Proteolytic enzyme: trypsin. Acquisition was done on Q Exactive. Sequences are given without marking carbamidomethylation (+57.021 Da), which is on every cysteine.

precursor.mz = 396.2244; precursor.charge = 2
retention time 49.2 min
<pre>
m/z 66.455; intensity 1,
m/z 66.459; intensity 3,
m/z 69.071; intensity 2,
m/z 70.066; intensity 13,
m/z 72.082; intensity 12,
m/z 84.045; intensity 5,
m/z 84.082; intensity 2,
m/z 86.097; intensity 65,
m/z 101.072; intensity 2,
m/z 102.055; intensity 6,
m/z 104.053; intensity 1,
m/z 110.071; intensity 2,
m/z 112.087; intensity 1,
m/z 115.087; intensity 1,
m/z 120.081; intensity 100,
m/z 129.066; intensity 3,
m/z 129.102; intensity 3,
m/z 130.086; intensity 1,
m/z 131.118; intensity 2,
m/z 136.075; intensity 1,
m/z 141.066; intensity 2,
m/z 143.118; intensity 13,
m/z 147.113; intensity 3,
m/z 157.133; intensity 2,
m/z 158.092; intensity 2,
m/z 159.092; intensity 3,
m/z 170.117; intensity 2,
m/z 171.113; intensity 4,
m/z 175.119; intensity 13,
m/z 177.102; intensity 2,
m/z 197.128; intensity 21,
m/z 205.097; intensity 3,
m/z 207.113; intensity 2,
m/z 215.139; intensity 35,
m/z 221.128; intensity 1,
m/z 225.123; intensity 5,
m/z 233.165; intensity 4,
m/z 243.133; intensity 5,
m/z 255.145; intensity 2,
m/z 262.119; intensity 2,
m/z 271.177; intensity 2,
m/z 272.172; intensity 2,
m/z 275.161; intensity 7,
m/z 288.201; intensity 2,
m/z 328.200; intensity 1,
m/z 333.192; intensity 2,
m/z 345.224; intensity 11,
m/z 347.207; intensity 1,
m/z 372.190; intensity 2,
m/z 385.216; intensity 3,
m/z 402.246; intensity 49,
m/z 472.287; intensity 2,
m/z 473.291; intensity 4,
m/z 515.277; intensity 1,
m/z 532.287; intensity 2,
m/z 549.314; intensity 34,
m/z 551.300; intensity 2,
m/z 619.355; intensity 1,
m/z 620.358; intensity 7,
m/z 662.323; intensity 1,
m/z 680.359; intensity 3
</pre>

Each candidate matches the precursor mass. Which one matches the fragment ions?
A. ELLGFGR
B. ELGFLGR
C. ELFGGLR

C
Matched b and y ion counts: 4 for A, 5 for B and 7 for C.

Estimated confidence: secure, 99%
Peak identities: y1 = 175.119, y2 = 288.201, y3 = 345.224, y4 = 402.246, y5 = 549.314, y5++ = 275.161, b2 = 243.133, y1-NH3 = 158.092, y2-NH3 = 271.177, y3-NH3 = 328.200, y4-NH3 = 385.216, y5-NH3 = 532.287, b2-H2O = 225.123, b3-H2O = 372.190, a1 = 102.055, a2 = 215.139, internal-GL-CO = 143.118, internal-GL = 171.113, internal-FG-CO = 177.102, internal-FG = 205.097, internal-FGG = 262.119, immonium E-H2O = 84.045, immonium L/I = 86.097, immonium R-NH3 = 112.087, immonium F = 120.081